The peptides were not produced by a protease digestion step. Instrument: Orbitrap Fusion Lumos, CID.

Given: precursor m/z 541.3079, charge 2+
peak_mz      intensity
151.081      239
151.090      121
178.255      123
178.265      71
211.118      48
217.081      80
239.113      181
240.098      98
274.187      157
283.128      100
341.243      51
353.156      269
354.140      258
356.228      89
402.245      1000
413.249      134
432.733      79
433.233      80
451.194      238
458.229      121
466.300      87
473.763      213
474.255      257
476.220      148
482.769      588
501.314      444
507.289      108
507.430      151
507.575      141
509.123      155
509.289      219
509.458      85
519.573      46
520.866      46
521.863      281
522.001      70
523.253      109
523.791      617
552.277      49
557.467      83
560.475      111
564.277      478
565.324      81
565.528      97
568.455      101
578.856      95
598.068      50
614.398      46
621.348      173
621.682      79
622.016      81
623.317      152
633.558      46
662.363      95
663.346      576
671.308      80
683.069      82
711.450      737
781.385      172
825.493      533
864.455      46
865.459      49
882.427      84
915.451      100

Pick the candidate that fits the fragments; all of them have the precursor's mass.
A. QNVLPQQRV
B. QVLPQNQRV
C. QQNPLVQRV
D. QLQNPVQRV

C (QQNPLVQRV).

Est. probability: 99%
Interpreted peaks: b2-18 = 239.113 | b2-17 = 240.098 | y2 = 274.187 | b3-18 = 353.156 | b3-17 = 354.140 | y6(2+) = 356.228 | y3 = 402.245 | y7(2+) = 413.249 | b4-17 = 451.194 | b8-18(2+) = 473.763 | b8-17(2+) = 474.255 | b8(2+) = 482.769 | y4 = 501.314 | b5-17 = 564.277 | y5 = 614.398 | b6-18 = 662.363 | b6-17 = 663.346 | y6 = 711.450 | y7 = 825.493